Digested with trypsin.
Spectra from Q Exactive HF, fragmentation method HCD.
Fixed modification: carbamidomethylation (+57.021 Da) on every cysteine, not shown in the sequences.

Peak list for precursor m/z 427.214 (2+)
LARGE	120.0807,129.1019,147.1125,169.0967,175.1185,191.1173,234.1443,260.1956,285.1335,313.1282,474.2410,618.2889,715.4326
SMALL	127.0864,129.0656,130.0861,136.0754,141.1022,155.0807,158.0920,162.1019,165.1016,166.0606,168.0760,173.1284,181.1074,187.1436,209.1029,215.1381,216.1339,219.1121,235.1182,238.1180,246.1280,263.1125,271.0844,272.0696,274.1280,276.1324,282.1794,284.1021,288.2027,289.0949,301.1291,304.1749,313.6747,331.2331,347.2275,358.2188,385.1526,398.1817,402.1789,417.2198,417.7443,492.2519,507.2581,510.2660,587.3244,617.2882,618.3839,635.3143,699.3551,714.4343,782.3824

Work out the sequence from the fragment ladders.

The neutral mass is 852.413 Da for the 2+ precursor at m/z 427.214.

Reading the y ions from the C-terminus, with water plus a proton (19.018) as the start:
y1 147.1125: +128.0947 = K
y2 234.1443: +87.0318 = S
y3 347.2275: +113.0832 = L/I
y4 507.2581: +160.0306 = C(+57.02)
y5 635.3143: +128.0562 = Q
y6 782.3824: +147.0681 = F
From: last y ion; to: whole peptide (MH+); difference: 71.04 = A

Peptide: AFQCLSK | calculated mass: 852.416 Da. The steps do not tell L from I, so the letters chosen there are not shown by the ladders.

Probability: 0.99
Fragment ions:
120.0807  immonium F
191.1173  a2
129.1019  y1-H2O
618.2889  y5-NH3
234.1443  y2
147.1125  y1
635.3143  y5
130.0861  y1-NH3
507.2581  y4
347.2275  y3
216.1339  y2-H2O
219.1121  b2
782.3824  y6
402.1789  int. QCL
Likely interfering peptide: HALTSPSLGGQGR [z=3] - y1 175.1185, b2 209.1029, y4 417.2198, y5 474.2410, b5 510.2660, y6 587.3244